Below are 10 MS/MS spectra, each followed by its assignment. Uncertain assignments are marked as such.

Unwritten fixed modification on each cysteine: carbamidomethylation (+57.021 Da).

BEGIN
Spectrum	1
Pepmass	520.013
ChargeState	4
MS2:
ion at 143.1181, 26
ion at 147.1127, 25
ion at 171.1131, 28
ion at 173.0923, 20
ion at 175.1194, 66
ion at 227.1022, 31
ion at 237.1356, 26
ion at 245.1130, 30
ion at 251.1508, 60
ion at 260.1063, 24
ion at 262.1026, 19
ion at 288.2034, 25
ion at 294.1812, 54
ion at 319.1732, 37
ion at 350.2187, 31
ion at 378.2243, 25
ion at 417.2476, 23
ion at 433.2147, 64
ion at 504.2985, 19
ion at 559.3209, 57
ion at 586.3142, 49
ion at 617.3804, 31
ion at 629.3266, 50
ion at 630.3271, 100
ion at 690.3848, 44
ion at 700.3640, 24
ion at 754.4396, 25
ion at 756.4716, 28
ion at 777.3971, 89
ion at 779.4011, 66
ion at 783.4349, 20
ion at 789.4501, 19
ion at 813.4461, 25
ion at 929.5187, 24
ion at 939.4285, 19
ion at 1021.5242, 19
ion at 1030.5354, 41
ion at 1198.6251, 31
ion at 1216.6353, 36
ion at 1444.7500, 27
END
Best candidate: ATLEIHDLHVSVEAENGSR
Conf.: 90%
Chemical formula: C87H141N27O32 | Share of listed intensity explained: 24% | Cleavages seen: 7 of 18 | Protein: ABC transporter domain-containing protein (SRIMR7_31535, A0ABY3Z8R0) | Residues the ladder does not order: A1-T2, L3-H9, V10-S11, V12-E13, A14-E15, G17-S18
Assignments: y1 175.12, y3 319.17, y4 433.21, b2 173.09, b9 1030.54, b11 1216.64, b13 1444.75, b11-H2O 1198.63, internal LHV 350.22

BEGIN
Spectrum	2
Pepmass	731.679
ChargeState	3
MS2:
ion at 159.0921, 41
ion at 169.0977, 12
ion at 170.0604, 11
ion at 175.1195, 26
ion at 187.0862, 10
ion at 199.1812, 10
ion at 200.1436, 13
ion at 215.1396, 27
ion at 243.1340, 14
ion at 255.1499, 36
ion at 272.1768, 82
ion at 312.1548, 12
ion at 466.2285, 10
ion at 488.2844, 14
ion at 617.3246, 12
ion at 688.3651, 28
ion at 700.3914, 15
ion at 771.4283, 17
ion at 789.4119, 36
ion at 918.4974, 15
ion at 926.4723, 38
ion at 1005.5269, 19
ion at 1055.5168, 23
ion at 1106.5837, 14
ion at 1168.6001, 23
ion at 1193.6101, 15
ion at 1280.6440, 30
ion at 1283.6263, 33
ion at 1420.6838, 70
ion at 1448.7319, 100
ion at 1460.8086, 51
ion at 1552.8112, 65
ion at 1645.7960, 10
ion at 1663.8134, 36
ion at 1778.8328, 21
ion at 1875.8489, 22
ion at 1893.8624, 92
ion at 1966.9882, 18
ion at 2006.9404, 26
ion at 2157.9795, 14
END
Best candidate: WIDDGSVHDLEHTAEAIER
Conf.: 99%
Chemical formula: C94H141N27O34 | Share of listed intensity explained: 58% | Cleavages seen: 14 of 18 | Protein: Anhydro-N-acetylmuramic acid kinase (SRIMR7_01370, A0ABY3YS58) | Residues the ladder does not order: G5-V7, A16-E18
Assignments: y1 175.12, y4 488.28, y5 617.32, y6 688.37, y7 789.41, y8 926.47, y9 1055.52, y10 1168.60, y11 1283.63, y12 1420.68, y15 1663.81, y16 1778.83, y17 1893.86, y18 2006.94, y15-H2O 1645.80, y17-H2O 1875.85, a2 272.18, internal LE-CO 215.14, internal LE 243.13, Imm-W 159.09

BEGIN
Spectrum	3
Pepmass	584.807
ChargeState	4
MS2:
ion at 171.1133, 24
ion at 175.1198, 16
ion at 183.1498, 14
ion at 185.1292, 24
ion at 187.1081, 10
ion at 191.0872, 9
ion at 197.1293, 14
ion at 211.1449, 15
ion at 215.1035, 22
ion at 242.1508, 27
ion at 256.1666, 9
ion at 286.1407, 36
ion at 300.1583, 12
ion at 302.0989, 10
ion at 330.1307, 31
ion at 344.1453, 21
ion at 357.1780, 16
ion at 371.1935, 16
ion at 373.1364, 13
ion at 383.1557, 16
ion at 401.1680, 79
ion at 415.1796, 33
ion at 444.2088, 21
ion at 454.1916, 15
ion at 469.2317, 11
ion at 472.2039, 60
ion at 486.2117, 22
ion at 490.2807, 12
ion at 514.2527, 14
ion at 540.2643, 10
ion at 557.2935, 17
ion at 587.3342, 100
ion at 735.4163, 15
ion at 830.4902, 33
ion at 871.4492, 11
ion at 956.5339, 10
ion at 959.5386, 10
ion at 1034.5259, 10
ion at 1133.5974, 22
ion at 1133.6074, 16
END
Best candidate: GITNLHVPSDVIVDASMPAMIR
Conf.: 90%
Chemical formula: C101H170N28O31S2 | Share of listed intensity explained: 27% | Cleavages seen: 7 of 21 | Protein: Isocitrate dehydrogenase [NADP] (icd2, A0ABY3ZAJ5) | Residues the ladder does not order: G1-I2, T3-V7, P8-D10, I12-M17, A19-I21
Assignments: y1 175.12, y4 490.28, y5 587.33, b2 171.11, b7 735.42, b10 1034.53, b11 1133.60, internal VDA 286.14

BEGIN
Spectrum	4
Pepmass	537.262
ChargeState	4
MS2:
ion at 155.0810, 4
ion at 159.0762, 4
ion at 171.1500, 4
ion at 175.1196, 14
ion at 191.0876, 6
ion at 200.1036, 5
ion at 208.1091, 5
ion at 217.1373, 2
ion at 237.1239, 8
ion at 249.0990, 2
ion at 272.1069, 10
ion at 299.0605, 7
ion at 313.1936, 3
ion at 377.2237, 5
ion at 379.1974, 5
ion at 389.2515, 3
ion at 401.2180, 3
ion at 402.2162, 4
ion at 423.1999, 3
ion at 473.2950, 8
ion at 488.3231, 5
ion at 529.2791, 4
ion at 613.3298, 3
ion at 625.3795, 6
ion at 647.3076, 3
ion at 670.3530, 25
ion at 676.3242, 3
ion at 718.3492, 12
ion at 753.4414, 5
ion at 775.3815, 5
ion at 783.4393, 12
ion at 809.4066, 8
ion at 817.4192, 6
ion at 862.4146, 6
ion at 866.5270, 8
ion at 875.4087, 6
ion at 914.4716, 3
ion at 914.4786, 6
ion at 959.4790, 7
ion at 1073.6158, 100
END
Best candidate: GAAASSYHQLQSQVNDDAKR
Conf.: 60%
Competing matches: other (40%)
Assignments: y1 175.12, y6 718.35, y7 817.42, b3 200.10

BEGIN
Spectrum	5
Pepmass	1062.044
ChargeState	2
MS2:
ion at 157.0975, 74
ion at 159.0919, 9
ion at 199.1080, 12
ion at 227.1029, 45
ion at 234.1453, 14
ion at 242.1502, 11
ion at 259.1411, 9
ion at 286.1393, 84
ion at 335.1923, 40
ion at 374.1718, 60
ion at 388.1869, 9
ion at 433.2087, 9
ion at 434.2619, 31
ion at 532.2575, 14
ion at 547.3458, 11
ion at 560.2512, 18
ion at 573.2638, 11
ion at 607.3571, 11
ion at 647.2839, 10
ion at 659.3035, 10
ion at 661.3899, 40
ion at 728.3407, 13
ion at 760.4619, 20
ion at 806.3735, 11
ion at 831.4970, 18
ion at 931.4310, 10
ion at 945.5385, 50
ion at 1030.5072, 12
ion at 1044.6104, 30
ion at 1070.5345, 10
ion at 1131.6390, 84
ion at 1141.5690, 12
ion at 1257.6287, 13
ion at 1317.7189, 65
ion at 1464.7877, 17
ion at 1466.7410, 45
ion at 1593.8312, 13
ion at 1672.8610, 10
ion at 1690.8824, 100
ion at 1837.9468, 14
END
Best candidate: GVEFPEFWSVNAVNIVTSK
Conf.: 99%
Chemical formula: C99H147N23O29 | Share of listed intensity explained: 83% | Cleavages seen: 16 of 18 | Protein: Vitamin B12-dependent ribonucleotide reductase (nrdJ, A0ABY3YX39) | Residues the ladder does not order: G1-V2, S18-K19
Assignments: y2 234.15, y3 335.19, y4 434.26, y5 547.35, y6 661.39, y7 760.46, y8 831.50, y9 945.54, y10 1044.61, y11 1131.64, y12 1317.72, y13 1464.79, y14 1593.83, y15 1690.88, y16 1837.95, b2 157.10, b3 286.14, b4 433.21, b6 659.30, b7 806.37, y15-H2O 1672.86, internal PE-CO 199.11, internal PE 227.10, internal EFP 374.17, internal PEFW 560.25, internal PEFWS 647.28, Imm-W 159.09

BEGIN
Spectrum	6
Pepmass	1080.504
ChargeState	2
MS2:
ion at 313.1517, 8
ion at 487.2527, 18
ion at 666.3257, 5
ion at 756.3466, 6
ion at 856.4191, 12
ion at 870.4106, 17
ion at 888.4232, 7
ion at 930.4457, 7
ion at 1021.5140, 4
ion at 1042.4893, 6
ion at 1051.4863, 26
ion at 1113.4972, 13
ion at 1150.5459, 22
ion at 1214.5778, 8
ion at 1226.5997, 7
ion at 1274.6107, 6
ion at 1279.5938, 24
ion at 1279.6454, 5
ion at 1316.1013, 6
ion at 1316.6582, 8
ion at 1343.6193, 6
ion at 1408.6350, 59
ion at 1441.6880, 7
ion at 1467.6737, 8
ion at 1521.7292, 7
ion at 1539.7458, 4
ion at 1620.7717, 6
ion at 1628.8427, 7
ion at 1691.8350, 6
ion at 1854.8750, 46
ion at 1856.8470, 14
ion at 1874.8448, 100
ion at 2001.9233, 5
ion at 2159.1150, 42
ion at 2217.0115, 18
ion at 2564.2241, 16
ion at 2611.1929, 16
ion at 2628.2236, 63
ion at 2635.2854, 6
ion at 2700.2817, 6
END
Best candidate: EFAAMANGYLAGISPEAYER
Conf.: 60%
Competing matches: other (40%)
Assignments: y9 1021.51, y14 1539.75, b18 1856.85, y14-H2O 1521.73

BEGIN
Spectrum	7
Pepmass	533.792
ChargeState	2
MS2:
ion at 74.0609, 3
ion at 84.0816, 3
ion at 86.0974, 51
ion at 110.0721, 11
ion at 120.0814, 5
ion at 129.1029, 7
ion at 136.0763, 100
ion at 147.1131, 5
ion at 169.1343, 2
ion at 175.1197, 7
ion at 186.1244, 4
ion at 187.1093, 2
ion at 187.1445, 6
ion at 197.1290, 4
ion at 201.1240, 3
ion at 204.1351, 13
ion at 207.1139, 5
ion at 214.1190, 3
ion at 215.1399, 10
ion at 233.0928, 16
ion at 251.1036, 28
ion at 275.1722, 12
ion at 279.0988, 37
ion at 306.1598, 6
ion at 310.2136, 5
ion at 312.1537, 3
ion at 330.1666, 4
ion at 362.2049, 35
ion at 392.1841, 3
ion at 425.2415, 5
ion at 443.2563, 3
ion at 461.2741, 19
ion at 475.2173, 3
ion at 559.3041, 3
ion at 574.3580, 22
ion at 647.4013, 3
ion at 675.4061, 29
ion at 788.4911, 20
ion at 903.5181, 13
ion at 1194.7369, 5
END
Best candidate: YDLTLVSAGK
Conf.: 99%
Chemical formula: C48H79N11O16 | Share of listed intensity explained: 83% | Cleavages seen: 9 of 9 | Protein: Styrene monooxygenase StyA (styA1, A0ABY3YZ84) | Residues the ladder does not order: none
Assignments: y1 147.11, y2 204.14, y3 275.17, y4 362.20, y5 461.27, y6 574.36, y7 675.41, y8 788.49, y9 903.52, b2 279.10, b3 392.18, y1-H2O 129.10, y2-H2O 186.12, y2-NH3 187.11, b4-H2O 475.22, a2 251.10, internal LT-CO 187.14, internal LT-H2O 197.13, internal LT 215.14, internal DLT 330.17, Imm-T 74.06, Imm-K-NH3 84.08, Imm-L/I 86.10, Imm-Y 136.08

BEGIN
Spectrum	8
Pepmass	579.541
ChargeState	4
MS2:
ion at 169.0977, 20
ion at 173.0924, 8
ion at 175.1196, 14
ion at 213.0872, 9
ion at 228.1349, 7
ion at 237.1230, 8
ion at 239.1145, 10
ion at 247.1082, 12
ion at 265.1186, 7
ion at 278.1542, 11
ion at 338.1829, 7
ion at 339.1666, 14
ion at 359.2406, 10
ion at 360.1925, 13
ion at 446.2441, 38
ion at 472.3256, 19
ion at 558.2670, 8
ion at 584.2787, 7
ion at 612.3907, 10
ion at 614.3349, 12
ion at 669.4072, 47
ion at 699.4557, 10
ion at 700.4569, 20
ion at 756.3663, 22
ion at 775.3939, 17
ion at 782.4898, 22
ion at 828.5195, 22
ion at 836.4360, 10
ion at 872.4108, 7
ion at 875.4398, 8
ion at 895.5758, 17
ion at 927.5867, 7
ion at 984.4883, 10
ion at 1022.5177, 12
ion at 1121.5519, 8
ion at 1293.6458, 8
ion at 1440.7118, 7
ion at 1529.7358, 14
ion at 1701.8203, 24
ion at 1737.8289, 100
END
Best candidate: ATSRPQDVIGMHFFNPAPAMK
Conf.: 90%
Chemical formula: C103H159N29O28S2 | Share of listed intensity explained: 23% | Cleavages seen: 7 of 20 | Protein: 3-hydroxybutyryl-CoA dehydrogenase (mmgB1, A0ABY3YV66) | Residues the ladder does not order: A1-T2, S3-D7, V8-H12, F14-N15, P16-A17, P18-A19, M20-K21
Assignments: y2 278.15, y4 446.24, y6 614.33, y8 875.44, y9 1022.52, b2 173.09, b7 756.37, b12 1293.65, b13 1440.71, b15 1701.82

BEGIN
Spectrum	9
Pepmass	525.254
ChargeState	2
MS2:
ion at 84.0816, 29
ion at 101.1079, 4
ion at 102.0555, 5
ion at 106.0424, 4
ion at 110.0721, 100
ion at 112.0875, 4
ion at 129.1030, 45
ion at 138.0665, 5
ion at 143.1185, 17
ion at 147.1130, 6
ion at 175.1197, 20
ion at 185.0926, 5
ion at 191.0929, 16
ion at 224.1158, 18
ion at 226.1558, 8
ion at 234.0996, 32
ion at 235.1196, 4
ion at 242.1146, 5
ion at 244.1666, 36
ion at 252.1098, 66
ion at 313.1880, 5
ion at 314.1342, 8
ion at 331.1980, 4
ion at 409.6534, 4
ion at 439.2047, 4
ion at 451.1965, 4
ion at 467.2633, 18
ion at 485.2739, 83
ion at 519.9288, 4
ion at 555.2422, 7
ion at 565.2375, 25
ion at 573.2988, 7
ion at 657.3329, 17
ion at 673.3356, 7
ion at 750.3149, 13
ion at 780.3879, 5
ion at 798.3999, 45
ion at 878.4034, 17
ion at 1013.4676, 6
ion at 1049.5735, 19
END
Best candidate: GGHPTDPGSPK
Conf.: 99%
Chemical formula: C44H68N14O16 | Share of listed intensity explained: 77% | Cleavages seen: 5 of 10 | Protein: Deoxyguanosinetriphosphate triphosphohydrolase-like protein (dgt, A0ABY3Z6P8) | Residues the ladder does not order: G1-H3, P4-D6, P7-G8
Assignments: y1 147.11, y2 244.17, y3 331.20, y5 485.27, y8 798.40, b3 252.11, b6 565.24, y1-H2O 129.10, y2-H2O 226.16, y3-H2O 313.19, y5-H2O 467.26, y8-H2O 780.39, b3-H2O 234.10, a3 224.12, internal SP 185.09, internal HP 235.12, internal PGS 242.11, internal PTD 314.13, internal HPTD 451.20, internal PTDPGS 555.24, Imm-K-NH3 84.08, Imm-K 101.11, Imm-H 110.07

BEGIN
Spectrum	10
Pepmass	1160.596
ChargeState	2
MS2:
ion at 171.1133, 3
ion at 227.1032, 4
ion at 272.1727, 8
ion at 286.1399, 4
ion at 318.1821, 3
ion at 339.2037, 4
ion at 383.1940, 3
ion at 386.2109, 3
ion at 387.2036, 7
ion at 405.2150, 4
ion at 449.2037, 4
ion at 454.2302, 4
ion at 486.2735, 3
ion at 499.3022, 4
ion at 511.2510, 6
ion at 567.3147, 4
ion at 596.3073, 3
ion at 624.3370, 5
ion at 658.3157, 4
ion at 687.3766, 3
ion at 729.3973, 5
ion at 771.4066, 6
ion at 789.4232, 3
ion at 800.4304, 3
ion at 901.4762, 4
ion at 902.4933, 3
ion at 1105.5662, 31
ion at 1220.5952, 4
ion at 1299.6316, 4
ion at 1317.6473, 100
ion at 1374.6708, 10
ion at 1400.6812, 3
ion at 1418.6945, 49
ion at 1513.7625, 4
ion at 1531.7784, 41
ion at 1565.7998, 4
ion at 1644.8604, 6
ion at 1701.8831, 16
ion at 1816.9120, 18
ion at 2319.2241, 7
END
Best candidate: GIFSVDGLLTPDGFTATELNPR
Conf.: 99%
Chemical formula: C104H162N26O34 | Share of listed intensity explained: 86% | Cleavages seen: 16 of 21 | Protein: ATP-grasp domain-containing protein (SRIMR7_39975, A0ABY3ZES8) | Residues the ladder does not order: G1-I2, G13-F14, T17-E18, L19-N20, P21-R22
Assignments: y2 272.17, y4 499.30, y6 729.40, y7 800.43, y8 901.48, y10 1105.57, y11 1220.60, y12 1317.65, y13 1418.69, y14 1531.78, y15 1644.86, y16 1701.88, y17 1816.91, b2 171.11, b3 318.18, b4 405.22, b8 789.42, b9 902.49, y12-H2O 1299.63, y13-H2O 1400.68, y14-H2O 1513.76, b4-H2O 387.20, b5-H2O 486.27, b7-H2O 658.32, b8-H2O 771.41, internal DGL 286.14, internal FSVD 449.20, internal ELNP 454.23

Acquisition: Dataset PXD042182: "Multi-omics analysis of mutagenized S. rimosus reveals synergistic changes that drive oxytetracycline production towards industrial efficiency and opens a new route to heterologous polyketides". Organism(s): Streptomyces rimosus subsp. rimosus. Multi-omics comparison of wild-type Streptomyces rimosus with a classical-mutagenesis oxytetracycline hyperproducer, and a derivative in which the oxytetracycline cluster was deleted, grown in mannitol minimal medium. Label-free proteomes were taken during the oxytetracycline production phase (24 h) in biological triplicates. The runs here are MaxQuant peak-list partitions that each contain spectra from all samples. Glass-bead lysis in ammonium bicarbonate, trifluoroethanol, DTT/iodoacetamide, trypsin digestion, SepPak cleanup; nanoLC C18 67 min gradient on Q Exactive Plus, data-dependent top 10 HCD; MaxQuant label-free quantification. For digestion, trypsin was used. Note that fragments of known charge are reported as if singly charged.